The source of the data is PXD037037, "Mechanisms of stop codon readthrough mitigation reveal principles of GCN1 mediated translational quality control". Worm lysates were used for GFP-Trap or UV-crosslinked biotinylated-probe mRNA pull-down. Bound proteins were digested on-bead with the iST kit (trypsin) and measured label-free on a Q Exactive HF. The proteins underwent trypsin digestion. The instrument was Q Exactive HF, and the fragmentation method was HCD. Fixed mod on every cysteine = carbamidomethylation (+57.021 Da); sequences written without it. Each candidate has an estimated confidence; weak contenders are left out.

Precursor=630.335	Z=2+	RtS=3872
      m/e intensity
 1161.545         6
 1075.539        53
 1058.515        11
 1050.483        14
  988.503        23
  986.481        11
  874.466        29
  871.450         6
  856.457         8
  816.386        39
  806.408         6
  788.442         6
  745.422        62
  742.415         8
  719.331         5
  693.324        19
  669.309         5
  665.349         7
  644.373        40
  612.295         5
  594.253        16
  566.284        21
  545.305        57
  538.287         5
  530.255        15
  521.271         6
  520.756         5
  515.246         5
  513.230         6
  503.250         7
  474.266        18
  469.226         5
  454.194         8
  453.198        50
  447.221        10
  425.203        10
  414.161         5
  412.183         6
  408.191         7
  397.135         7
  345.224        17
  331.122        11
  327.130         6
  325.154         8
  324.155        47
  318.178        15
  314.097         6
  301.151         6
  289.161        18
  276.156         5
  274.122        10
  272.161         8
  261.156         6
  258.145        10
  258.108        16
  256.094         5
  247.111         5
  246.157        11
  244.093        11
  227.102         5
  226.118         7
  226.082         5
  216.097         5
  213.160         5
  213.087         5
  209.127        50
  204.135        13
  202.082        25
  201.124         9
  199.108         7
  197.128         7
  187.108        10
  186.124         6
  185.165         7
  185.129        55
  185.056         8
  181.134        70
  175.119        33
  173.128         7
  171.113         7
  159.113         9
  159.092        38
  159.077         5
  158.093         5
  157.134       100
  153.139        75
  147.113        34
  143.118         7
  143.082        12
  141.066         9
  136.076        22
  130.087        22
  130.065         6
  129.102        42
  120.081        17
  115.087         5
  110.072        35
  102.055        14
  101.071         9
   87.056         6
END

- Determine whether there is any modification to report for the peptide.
  No, nothing to report.

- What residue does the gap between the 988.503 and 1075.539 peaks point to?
  Gap: 87.036 | Match: serine (S) | Residue mass: 87.032

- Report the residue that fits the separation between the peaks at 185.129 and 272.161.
  The peaks are 87.032 apart, matching serine (S) with residue mass 87.032.

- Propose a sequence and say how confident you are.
  ALSNETVAEVAR (99%)

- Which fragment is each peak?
  87.056 is N immonium, 102.055 is E immonium, 157.134 is a2, 158.093 is y1-17, 175.119 is y1, 185.129 is b2, 246.157 is y2, 272.161 is b3, 331.122 is internal SNE, 345.224 is y3, 474.266 is y4, 515.246 is b5, 545.305 is y5, 644.373 is y6, 745.422 is y7, 856.457 is y8-18, 874.466 is y8, 988.503 is y9, 1058.515 is y10-17, 1075.539 is y10

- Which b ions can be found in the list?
  b2, b3 and b5.

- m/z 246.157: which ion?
  m/z 246.157 is due to y2, that is, the last 2 residues (AR), charge 1+.